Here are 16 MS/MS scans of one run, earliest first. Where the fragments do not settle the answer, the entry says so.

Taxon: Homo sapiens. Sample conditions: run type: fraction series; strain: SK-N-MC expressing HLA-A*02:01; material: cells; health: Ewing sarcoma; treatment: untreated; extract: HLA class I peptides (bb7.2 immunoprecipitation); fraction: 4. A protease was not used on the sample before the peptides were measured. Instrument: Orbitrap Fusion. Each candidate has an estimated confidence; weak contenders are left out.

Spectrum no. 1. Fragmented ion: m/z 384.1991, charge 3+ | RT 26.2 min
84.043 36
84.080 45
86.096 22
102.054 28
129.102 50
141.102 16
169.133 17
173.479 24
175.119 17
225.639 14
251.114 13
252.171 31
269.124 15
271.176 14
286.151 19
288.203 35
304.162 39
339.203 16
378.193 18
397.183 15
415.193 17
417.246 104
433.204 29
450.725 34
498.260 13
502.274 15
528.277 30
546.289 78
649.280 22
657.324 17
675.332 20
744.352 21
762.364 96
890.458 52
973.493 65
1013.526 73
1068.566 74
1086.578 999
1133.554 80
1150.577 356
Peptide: M(ox)LKSEEERL
Reliability: 99%
Calculated mass: 1149.5700 Da; Organism: Homo sapiens; Residues the ladder does not order: R8-L9
Peak labels:
84.043 36 E-18 immonium
84.080 45 K-17 immonium
86.096 22 L/I immonium
102.054 28 E immonium
129.102 50 none
141.102 16 none
169.133 17 none
173.479 24 none
175.119 17 none
225.639 14 none
251.114 13 none
252.171 31 none
269.124 15 none
271.176 14 y2-17
286.151 19 none
288.203 35 y2
304.162 39 none
339.203 16 none
378.193 18 parent-18^3
397.183 15 none
415.193 17 none
417.246 104 y3
433.204 29 none
450.725 34 none
498.260 13 none
502.274 15 y8^2
528.277 30 y4-18
546.289 78 y4
649.280 22 none
657.324 17 y5-18
675.332 20 y5
744.352 21 y6-18
762.364 96 y6
890.458 52 y7
973.493 65 none
1013.526 73 none
1068.566 74 none
1086.578 999 none
1133.554 80 none
1150.577 356 parent

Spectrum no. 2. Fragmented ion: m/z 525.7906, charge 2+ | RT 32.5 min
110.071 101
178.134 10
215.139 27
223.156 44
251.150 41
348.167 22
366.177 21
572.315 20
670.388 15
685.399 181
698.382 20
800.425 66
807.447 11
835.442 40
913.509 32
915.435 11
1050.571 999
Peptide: HLDPAQRTL
Reliability: 90%
Calculated mass: 1049.5618 Da; Organism: Homo sapiens; Residues the ladder does not order: P4-L9
Peak labels:
110.071 101 H immonium
178.134 10 none
215.139 27 y2-18
223.156 44 a2
251.150 41 b2
348.167 22 b3-18
366.177 21 b3
572.315 20 none
670.388 15 none
685.399 181 y6
698.382 20 none
800.425 66 y7
807.447 11 none
835.442 40 none
913.509 32 y8
915.435 11 none
1050.571 999 parent

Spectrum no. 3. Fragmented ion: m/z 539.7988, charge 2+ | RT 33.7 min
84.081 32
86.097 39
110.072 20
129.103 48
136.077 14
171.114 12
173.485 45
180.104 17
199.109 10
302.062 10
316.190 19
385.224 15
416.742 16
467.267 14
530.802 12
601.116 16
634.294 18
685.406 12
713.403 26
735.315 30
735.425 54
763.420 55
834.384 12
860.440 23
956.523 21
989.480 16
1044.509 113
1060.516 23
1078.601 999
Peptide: RIDKSYPTV
Reliability: 40%
Peak labels:
84.081 32 K-17 immonium
86.097 39 L/I immonium
110.072 20 none
129.103 48 none
136.077 14 Y immonium
171.114 12 none
173.485 45 none
180.104 17 none
199.109 10 none
302.062 10 none
316.190 19 y3
385.224 15 b3
416.742 16 none
467.267 14 none
530.802 12 parent-18^2
601.116 16 none
634.294 18 none
685.406 12 none
713.403 26 none
735.315 30 none
735.425 54 none
763.420 55 b6
834.384 12 none
860.440 23 none
956.523 21 none
989.480 16 none
1044.509 113 none
1060.516 23 none
1078.601 999 none

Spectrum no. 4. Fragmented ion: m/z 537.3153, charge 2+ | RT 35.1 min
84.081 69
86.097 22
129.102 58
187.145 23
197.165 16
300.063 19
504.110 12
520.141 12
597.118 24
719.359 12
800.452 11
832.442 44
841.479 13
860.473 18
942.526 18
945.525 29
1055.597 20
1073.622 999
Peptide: KILKDQDTL
Reliability: 90%
Calculated mass: 1072.6128 Da; Residues the ladder does not order: K4-D7
Peak labels:
84.081 69 K-17 immonium
86.097 22 L/I immonium
129.102 58 none
187.145 23 none
197.165 16 none
300.063 19 none
504.110 12 none
520.141 12 none
597.118 24 none
719.359 12 y6
800.452 11 none
832.442 44 y7
841.479 13 b7
860.473 18 none
942.526 18 b8
945.525 29 y8
1055.597 20 none
1073.622 999 parent

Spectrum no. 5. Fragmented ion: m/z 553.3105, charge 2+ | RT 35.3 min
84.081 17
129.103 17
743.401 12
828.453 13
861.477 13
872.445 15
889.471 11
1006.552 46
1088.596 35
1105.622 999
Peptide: RLYGRNEVV
Reliability: 60%
Peak labels:
84.081 17 none
129.103 17 none
743.401 12 b6-17
828.453 13 none
861.477 13 none
872.445 15 b7-17
889.471 11 b7
1006.552 46 none
1088.596 35 none
1105.622 999 none

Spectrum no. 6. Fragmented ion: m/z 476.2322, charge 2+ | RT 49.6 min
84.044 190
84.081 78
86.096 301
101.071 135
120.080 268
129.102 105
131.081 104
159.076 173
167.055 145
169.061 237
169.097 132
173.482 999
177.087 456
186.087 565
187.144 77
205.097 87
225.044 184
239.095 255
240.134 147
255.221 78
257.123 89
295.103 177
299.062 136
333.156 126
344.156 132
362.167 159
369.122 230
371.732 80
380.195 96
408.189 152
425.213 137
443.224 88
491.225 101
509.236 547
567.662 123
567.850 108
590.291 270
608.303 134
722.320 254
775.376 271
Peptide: GQASVFGQSA
Reliability: 99%
Calculated mass: 950.4458 Da; Organism: Homo sapiens; Residues the ladder does not order: G1-Q2, G7-Q8, S9-A10
Peak labels:
84.044 190 Q-17 immonium
84.081 78 none
86.096 301 none
101.071 135 Q immonium
120.080 268 F immonium
129.102 105 none
131.081 104 none
159.076 173 y2-18
167.055 145 none
169.061 237 b2-17
169.097 132 none
173.482 999 none
177.087 456 y2
186.087 565 b2
187.144 77 none
205.097 87 int(FG)
225.044 184 none
239.095 255 none
240.134 147 none
255.221 78 none
257.123 89 b3
295.103 177 none
299.062 136 none
333.156 126 int(FGQ)
344.156 132 b4
362.167 159 y4
369.122 230 none
371.732 80 none
380.195 96 none
408.189 152 none
425.213 137 b5-18
443.224 88 b5
491.225 101 y5-18
509.236 547 y5
567.662 123 none
567.850 108 none
590.291 270 b6
608.303 134 y6
722.320 254 none
775.376 271 b8

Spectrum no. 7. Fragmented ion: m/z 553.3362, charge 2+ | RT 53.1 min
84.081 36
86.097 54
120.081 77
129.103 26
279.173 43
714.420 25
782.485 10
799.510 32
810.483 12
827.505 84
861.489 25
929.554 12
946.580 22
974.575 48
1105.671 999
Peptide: KLKSQEIFL
Reliability: 80%
Alternative assignments: KLSIGNTLFI (10%)
Different peptides fit this precursor.
Peak labels, assuming the first:
84.081 36 K-17 immonium
86.097 54 L/I immonium
120.081 77 F immonium
129.103 26 none
279.173 43 y2
714.420 25 b6
782.485 10 none
799.510 32 none
810.483 12 b7-17
827.505 84 b7
861.489 25 none
929.554 12 none
946.580 22 none
974.575 48 b8
1105.671 999 none

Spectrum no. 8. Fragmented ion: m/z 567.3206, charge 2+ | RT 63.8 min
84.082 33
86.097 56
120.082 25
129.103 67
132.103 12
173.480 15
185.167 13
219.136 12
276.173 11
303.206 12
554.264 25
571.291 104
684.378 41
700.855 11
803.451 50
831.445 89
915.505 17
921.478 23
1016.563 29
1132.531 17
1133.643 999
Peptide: RLGEDIFKGV
Reliability: 90%
Calculated mass: 1132.6241 Da; Organism: Homo sapiens; Residues the ladder does not order: R1-D5, K8-G9
Peak labels:
84.082 33 K-17 immonium
86.097 56 L/I immonium
120.082 25 F immonium
129.103 67 none
132.103 12 none
173.480 15 none
185.167 13 none
219.136 12 none
276.173 11 none
303.206 12 y3
554.264 25 b5-17
571.291 104 b5
684.378 41 b6
700.855 11 none
803.451 50 a7
831.445 89 b7
915.505 17 none
921.478 23 none
1016.563 29 b9
1132.531 17 none
1133.643 999 parent

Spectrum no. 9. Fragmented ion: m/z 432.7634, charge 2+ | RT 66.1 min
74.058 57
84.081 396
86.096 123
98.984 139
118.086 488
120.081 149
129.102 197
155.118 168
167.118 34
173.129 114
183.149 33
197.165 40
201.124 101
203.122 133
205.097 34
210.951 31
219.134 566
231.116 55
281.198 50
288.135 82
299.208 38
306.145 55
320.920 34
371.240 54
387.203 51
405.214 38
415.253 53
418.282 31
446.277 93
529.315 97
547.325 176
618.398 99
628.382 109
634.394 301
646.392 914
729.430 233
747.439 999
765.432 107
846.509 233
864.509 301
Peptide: KLGFTVTV
Reliability: 99%
Calculated mass: 863.5117 Da; Organism: Homo sapiens; Residues the ladder does not order: K1-G3
Peak labels:
74.058 57 none
84.081 396 K-17 immonium
86.096 123 L/I immonium
98.984 139 none
118.086 488 y1
120.081 149 F immonium
129.102 197 none
155.118 168 none
167.118 34 none
173.129 114 none
183.149 33 none
197.165 40 none
201.124 101 y2-18
203.122 133 none
205.097 34 int(GF)
210.951 31 none
219.134 566 y2
231.116 55 none
281.198 50 b3-18
288.135 82 int(GFT-18)
299.208 38 b3
306.145 55 int(GFT)
320.920 34 none
371.240 54 none
387.203 51 none
405.214 38 int(GFTV)
415.253 53 none
418.282 31 a4
446.277 93 b4
529.315 97 b5-18
547.325 176 b5
618.398 99 a6
628.382 109 b6-18
634.394 301 none
646.392 914 b6
729.430 233 b7-18
747.439 999 b7
765.432 107 none
846.509 233 none
864.509 301 none

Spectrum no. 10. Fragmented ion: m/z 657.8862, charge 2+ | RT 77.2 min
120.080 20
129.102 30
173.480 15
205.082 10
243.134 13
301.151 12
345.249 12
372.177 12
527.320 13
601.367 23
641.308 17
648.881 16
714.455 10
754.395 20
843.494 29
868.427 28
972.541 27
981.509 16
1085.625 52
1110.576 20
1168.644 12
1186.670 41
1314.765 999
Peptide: KTLEEILLERA
Reliability: 90%
Calculated mass: 1313.7555 Da; Organism: Homo sapiens; Residues the ladder does not order: L7-A11
Peak labels:
120.080 20 none
129.102 30 none
173.480 15 none
205.082 10 none
243.134 13 none
301.151 12 none
345.249 12 none
372.177 12 none
527.320 13 none
601.367 23 y5
641.308 17 none
648.881 16 parent-18^2
714.455 10 y6
754.395 20 none
843.494 29 y7
868.427 28 none
972.541 27 y8
981.509 16 none
1085.625 52 y9
1110.576 20 none
1168.644 12 none
1186.670 41 y10
1314.765 999 parent

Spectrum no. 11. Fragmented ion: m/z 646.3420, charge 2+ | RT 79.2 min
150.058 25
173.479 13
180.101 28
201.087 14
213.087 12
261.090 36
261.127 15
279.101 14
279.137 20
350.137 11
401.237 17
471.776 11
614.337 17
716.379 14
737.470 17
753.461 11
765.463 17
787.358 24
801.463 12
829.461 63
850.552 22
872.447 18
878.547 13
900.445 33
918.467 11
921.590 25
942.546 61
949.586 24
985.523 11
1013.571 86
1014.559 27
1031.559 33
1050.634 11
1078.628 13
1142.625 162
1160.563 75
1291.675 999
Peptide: LM(ox)IERGILAEM
Reliability: 99%
Calculated mass: 1290.6676 Da; Organism: Homo sapiens; Residues the ladder does not order: L1-M2, E4-G6
Peak labels:
150.058 25 y1
173.479 13 none
180.101 28 none
201.087 14 none
213.087 12 none
261.090 36 y2-18
261.127 15 b2
279.101 14 y2
279.137 20 none
350.137 11 y3
401.237 17 none
471.776 11 b8^2
614.337 17 none
716.379 14 b6
737.470 17 none
753.461 11 none
765.463 17 b7-64
787.358 24 none
801.463 12 a7
829.461 63 b7
850.552 22 none
872.447 18 none
878.547 13 b8-64
900.445 33 none
918.467 11 y8
921.590 25 none
942.546 61 b8
949.586 24 b9-64
985.523 11 none
1013.571 86 b9
1014.559 27 none
1031.559 33 y9
1050.634 11 none
1078.628 13 b10-64
1142.625 162 b10
1160.563 75 none
1291.675 999 parent

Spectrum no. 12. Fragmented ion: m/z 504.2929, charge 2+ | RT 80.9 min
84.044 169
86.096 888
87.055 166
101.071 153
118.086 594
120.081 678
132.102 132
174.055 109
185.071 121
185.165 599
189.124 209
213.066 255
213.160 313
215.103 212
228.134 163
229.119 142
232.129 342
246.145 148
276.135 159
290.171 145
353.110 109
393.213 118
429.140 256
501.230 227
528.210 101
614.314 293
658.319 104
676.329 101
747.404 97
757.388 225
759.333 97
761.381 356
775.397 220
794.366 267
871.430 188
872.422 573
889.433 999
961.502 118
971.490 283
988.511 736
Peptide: ILYQTVTGL
Reliability: 70%
Peak labels:
84.044 169 Q-17 immonium
86.096 888 L/I immonium
87.055 166 none
101.071 153 Q immonium
118.086 594 none
120.081 678 none
132.102 132 y1
174.055 109 none
185.071 121 none
185.165 599 none
189.124 209 y2
213.066 255 none
213.160 313 none
215.103 212 none
228.134 163 none
229.119 142 none
232.129 342 none
246.145 148 none
276.135 159 none
290.171 145 y3
353.110 109 none
393.213 118 none
429.140 256 none
501.230 227 none
528.210 101 none
614.314 293 none
658.319 104 none
676.329 101 none
747.404 97 none
757.388 225 none
759.333 97 none
761.381 356 none
775.397 220 none
794.366 267 none
871.430 188 none
872.422 573 none
889.433 999 none
961.502 118 none
971.490 283 none
988.511 736 none

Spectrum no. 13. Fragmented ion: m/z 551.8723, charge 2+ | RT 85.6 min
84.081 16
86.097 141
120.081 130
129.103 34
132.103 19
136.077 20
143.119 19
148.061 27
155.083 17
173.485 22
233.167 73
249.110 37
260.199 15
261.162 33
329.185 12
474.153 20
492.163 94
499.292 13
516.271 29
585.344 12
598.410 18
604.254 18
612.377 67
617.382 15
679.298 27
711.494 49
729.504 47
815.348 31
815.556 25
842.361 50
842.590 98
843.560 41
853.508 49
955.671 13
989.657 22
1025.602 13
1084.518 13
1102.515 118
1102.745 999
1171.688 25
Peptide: FLISRLIKL
Reliability: 99%
Calculated mass: 1101.7274 Da; Organism: Homo sapiens; Residues the ladder does not order: S4-R5
Peak labels:
84.081 16 K-17 immonium
86.097 141 L/I immonium
120.081 130 F immonium
129.103 34 none
132.103 19 y1
136.077 20 none
143.119 19 none
148.061 27 none
155.083 17 none
173.485 22 none
233.167 73 a2
249.110 37 none
260.199 15 y2
261.162 33 b2
329.185 12 none
474.153 20 none
492.163 94 none
499.292 13 none
516.271 29 none
585.344 12 none
598.410 18 none
604.254 18 none
612.377 67 none
617.382 15 b5
679.298 27 none
711.494 49 y6-18
729.504 47 y6
815.348 31 none
815.556 25 a7
842.361 50 none
842.590 98 y7
843.560 41 b7
853.508 49 none
955.671 13 y8
989.657 22 none
1025.602 13 none
1084.518 13 none
1102.515 118 none
1102.745 999 parent
1171.688 25 none

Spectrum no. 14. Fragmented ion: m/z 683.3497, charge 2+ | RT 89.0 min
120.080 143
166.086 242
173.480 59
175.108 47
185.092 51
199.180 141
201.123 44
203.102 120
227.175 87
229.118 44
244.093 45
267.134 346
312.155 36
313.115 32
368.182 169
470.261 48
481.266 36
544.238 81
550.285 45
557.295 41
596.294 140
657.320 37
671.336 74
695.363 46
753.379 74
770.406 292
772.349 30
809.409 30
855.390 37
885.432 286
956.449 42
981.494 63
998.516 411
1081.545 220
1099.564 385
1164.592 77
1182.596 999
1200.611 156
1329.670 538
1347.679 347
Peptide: LLDQSNVDITTF
Reliability: 99%
Calculated mass: 1364.6824 Da; Organism: Homo sapiens; Residues the ladder does not order: D3-Q4
Peak labels:
120.080 143 F immonium
166.086 242 y1
173.480 59 none
175.108 47 int(TT-28)
185.092 51 int(TT-18)
199.180 141 a2
201.123 44 int(LD-28)
203.102 120 int(TT)
227.175 87 b2
229.118 44 int(LD)
244.093 45 int(DQ)
267.134 346 y2
312.155 36 none
313.115 32 none
368.182 169 y3
470.261 48 b4
481.266 36 y4
544.238 81 none
550.285 45 none
557.295 41 b5
596.294 140 y5
657.320 37 none
671.336 74 b6
695.363 46 y6
753.379 74 b7-17
770.406 292 b7
772.349 30 none
809.409 30 y7
855.390 37 none
885.432 286 b8
956.449 42 none
981.494 63 b9-17
998.516 411 b9
1081.545 220 b10-18
1099.564 385 b10
1164.592 77 none
1182.596 999 b11-18
1200.611 156 b11
1329.670 538 none
1347.679 347 none

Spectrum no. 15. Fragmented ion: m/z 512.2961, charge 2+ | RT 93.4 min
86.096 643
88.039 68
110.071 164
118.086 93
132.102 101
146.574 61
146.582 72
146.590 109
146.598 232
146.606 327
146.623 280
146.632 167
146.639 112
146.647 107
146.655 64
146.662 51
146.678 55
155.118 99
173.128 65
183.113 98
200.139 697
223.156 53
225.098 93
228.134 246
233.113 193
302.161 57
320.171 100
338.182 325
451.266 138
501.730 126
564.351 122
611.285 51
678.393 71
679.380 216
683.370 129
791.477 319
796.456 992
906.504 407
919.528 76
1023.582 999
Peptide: NILSHILDV
Reliability: 99%
Calculated mass: 1022.5760 Da; Organism: Homo sapiens; Residues the ladder does not order: N1-I2, S4-I6
Peak labels:
86.096 643 L/I immonium
88.039 68 D immonium
110.071 164 H immonium
118.086 93 y1
132.102 101 none
146.574 61 none
146.582 72 none
146.590 109 none
146.598 232 none
146.606 327 none
146.623 280 none
146.632 167 none
146.639 112 none
146.647 107 none
146.655 64 none
146.662 51 none
146.678 55 none
155.118 99 none
173.128 65 none
183.113 98 none
200.139 697 a2
223.156 53 none
225.098 93 int(SH)
228.134 246 b2
233.113 193 y2
302.161 57 none
320.171 100 int(LSH-18)
338.182 325 int(LSH)
451.266 138 int(ILSH)
501.730 126 none
564.351 122 none
611.285 51 none
678.393 71 b6
679.380 216 none
683.370 129 y6
791.477 319 b7
796.456 992 y7
906.504 407 b8
919.528 76 none
1023.582 999 parent

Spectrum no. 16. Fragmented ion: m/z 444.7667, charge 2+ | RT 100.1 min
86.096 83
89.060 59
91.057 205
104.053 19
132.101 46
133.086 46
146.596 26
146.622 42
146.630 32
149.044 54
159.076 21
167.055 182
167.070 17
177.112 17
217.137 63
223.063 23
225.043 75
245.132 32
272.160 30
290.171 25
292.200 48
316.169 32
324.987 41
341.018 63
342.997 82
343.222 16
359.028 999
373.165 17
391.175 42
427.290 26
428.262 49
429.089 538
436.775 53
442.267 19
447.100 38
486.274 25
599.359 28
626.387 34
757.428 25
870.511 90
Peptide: MLAIGIGTL
Reliability: 90%
Calculated mass: 887.5150 Da; Organism: Homo sapiens; Residues the ladder does not order: M1-L2, I4-G5, G7-T8
Peak labels:
86.096 83 L/I immonium
89.060 59 none
91.057 205 none
104.053 19 M immonium
132.101 46 y1
133.086 46 none
146.596 26 none
146.622 42 none
146.630 32 none
149.044 54 none
159.076 21 none
167.055 182 none
167.070 17 none
177.112 17 none
217.137 63 a2
223.063 23 none
225.043 75 none
245.132 32 b2
272.160 30 y3-18
290.171 25 y3
292.200 48 none
316.169 32 b3
324.987 41 none
341.018 63 none
342.997 82 none
343.222 16 none
359.028 999 none
373.165 17 none
391.175 42 none
427.290 26 none
428.262 49 none
429.089 538 none
436.775 53 none
442.267 19 y5-18
447.100 38 none
486.274 25 b5
599.359 28 b6
626.387 34 y7-18
757.428 25 b8
870.511 90 none